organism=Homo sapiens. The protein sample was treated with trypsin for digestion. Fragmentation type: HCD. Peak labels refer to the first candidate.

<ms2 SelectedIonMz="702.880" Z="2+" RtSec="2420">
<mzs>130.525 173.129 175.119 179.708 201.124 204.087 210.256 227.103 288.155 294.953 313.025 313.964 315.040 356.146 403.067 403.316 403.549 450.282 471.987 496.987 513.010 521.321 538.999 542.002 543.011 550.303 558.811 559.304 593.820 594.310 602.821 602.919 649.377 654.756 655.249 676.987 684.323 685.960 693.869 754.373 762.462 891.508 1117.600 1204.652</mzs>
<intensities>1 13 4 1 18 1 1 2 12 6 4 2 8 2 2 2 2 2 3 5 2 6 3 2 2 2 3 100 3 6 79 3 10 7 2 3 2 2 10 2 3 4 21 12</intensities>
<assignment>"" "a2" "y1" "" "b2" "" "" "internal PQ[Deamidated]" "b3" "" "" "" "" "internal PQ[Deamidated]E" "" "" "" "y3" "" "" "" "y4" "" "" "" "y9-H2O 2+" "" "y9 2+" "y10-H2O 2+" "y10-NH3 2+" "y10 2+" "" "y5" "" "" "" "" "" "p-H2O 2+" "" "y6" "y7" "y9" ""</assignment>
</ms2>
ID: SLSPQ[Deamidated]ELQAFKR
How sure: firm
Mods: deamidation on Q5
Matched intensity: 78%
Order not shown by the fragments: S1-L2, P4-Q5, F10-K11